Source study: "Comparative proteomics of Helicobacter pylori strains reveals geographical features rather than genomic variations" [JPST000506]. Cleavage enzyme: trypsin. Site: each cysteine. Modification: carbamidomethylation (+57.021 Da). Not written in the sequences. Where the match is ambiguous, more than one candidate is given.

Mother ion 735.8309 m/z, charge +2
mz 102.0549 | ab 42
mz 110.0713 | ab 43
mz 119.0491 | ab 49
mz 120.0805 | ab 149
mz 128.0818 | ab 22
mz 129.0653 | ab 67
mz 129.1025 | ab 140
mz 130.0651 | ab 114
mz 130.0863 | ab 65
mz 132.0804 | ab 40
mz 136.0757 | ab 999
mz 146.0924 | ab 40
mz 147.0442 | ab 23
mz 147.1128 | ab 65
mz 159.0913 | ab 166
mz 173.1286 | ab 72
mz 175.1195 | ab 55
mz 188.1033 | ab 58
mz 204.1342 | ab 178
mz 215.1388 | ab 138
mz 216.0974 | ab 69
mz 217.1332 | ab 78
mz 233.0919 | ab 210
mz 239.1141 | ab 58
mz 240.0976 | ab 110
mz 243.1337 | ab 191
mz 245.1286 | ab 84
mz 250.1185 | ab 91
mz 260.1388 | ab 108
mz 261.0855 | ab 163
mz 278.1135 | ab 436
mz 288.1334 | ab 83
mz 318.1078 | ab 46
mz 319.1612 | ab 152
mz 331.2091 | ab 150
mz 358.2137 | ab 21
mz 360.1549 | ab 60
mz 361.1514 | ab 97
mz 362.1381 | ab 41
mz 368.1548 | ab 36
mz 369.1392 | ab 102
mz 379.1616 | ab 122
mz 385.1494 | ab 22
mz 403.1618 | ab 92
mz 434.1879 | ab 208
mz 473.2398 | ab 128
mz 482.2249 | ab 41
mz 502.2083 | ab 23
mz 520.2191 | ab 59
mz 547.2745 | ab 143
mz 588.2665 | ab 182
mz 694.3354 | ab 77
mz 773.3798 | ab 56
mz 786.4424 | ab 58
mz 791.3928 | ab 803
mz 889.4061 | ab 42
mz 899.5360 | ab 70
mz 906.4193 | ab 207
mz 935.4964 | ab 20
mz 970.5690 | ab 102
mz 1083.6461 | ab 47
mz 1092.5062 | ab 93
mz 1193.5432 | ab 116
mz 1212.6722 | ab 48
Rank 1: YNTWDPFLDN[Deamidated]GK
Conf.: confident, 99%
Calculated monoisotopic mass: 1469.6463 Da
Precursor mass error: +0.6 ppm
Explained intensity: 72%
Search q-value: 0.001
Assignments:
mz,ion
147.1128,y1
204.1342,y2
319.1612,y3
434.1879,y4
547.2745,y5
694.3354,y6
791.3928,y7
906.4193,y8
1092.5062,y9
1193.5432,y10
278.1135,b2
379.1616,b3
129.1025,y1-H2O
130.0863,y1-NH3
773.3798,y7-H2O
588.2665,y10-H2O++
261.0855,b2-NH3
361.1514,b3-H2O
362.1381,b3-NH3
250.1185,a2
188.1033,int(NT-CO)
216.0974,int(NT)
217.1332,int(PF-CO)
245.1286,int(PF)
260.1388,int(TW-CO)
288.1334,int(TW)
358.2137,int(PFL)
360.1549,int(DPF)
385.1494,int(TWD-H2O)
403.1618,int(TWD)
473.2398,int(DPFL)
120.0805,F immonium
136.0757,Y immonium
159.0913,W immonium